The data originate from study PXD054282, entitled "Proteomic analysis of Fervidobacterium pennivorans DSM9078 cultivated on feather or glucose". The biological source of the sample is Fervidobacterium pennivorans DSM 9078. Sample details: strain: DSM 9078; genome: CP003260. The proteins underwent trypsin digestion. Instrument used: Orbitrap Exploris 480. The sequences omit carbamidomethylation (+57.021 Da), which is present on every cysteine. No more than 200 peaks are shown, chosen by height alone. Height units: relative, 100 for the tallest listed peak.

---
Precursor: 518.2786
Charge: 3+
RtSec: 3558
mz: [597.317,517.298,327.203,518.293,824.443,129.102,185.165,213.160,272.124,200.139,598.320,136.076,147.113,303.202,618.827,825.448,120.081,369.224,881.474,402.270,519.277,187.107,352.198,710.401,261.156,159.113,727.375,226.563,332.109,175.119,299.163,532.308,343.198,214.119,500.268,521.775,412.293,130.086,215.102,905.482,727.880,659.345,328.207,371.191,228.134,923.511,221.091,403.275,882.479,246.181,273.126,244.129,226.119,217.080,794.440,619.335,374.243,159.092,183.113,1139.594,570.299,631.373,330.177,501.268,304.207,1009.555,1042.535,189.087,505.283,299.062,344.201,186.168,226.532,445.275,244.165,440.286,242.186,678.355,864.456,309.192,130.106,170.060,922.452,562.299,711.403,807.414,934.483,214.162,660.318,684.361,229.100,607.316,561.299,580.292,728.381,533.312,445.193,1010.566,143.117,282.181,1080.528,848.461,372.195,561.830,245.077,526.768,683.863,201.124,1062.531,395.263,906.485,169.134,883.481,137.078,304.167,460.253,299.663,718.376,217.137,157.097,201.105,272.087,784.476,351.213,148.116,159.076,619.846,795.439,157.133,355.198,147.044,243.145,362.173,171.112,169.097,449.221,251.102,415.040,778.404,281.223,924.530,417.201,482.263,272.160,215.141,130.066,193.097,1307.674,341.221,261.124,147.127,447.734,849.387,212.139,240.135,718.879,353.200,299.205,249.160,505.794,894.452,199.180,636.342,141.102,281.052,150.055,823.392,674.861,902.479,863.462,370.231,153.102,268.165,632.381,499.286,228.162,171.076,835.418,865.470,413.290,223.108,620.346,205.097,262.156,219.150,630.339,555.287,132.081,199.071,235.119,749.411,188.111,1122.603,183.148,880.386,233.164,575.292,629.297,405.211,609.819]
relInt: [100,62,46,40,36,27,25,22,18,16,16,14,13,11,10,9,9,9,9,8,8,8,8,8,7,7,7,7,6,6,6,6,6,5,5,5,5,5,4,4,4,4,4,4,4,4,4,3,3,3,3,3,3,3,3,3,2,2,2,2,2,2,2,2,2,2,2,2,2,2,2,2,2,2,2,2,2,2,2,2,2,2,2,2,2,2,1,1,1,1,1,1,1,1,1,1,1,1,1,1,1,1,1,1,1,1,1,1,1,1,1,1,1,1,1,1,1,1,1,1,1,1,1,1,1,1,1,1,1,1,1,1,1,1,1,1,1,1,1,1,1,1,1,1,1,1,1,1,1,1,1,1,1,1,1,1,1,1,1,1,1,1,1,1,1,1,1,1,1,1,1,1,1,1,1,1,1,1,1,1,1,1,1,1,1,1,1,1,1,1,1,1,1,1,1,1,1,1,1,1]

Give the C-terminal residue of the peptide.
Residue: lysine (K).

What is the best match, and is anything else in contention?
- VSEDLKSYVSALNK 0.99

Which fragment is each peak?
129.102 (y1-H2O), 130.086 (y1-NH3), 130.106 (y1-H2O M+1), 136.076 (immonium Y), 137.078 (immonium Y M+1), 147.113 (y1), 148.116 (y1 M+1), 159.113 (a2), 169.097 (b2-H2O), 187.107 (b2), 188.111 (b2 M+1), 243.145 (y2-H2O), 244.129 (y2-NH3), 261.156 (y2), 262.156 (y2 M+1), 371.191 (b7-H2O 2+), 374.243 (y3), 445.275 (y4), 505.283 (y9 2+), 532.308 (y5), 533.312 (y5 M+1), 561.830 (y10 2+), 631.373 (y6), 632.381 (y6 M+1), 674.861 (y12-H2O 2+), 683.863 (y12 2+), 684.361 (y12 2+ M+1), 718.376 (y13-H2O 2+), 718.879 (y13-H2O 2+ M+1), 727.375 (y13 2+), 727.880 (y13 2+ M+1), 728.381 (y13 2+ M+2), 794.440 (y7), 795.439 (y7 M+1), 863.462 (y8-H2O), 864.456 (y8-NH3), 881.474 (y8), 882.479 (y8 M+1), 883.481 (y8 M+2), 894.452 (a8), 922.452 (b8), 1009.555 (y9), 1010.566 (y9 M+1)
Another precursor seems to contribute: IVNIPMPPR/2 at m/z 518.80, with 175.119 (y1), 213.160 (b2), 327.203 (b3), 369.224 (y3), 440.286 (b4), 597.317 (y5), 710.401 (y6), 824.443 (y7), 923.511 (y8)